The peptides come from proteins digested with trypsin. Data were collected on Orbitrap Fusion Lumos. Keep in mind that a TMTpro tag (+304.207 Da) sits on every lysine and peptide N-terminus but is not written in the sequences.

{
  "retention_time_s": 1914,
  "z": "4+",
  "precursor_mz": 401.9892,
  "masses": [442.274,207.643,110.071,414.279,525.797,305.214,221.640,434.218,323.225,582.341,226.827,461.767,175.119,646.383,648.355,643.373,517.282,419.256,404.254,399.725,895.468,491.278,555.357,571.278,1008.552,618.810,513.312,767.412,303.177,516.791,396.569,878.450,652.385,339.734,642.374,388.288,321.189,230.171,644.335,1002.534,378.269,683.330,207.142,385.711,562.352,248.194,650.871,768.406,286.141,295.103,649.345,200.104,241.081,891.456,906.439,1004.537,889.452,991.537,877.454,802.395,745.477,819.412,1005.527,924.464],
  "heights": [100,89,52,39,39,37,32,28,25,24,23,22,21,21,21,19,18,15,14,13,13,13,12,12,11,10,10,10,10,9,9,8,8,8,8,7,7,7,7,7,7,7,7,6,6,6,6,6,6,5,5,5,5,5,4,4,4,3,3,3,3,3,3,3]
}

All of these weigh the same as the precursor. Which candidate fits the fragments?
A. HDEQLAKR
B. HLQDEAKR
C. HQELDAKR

Select B (HLQDEAKR). b and y ions that find a matching peak: 6 for A, 11 for B and 6 for C.

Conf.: secure, 99%
Assignments: 110.07 = immonium H, 175.12 = y_1, 221.64 = b_1++, 226.83 = y_3+++, 305.21 = whole tag, 339.73 = y_3++, 399.73 = b_4++, 404.25 = y_4++, 414.28 = a_1, 442.27 = b_1, 461.77 = y_5++, 516.79 = y_6-H2O++, 517.28 = y_6-NH3++, 525.80 = y_6++, 555.36 = b_2, 582.34 = y_7++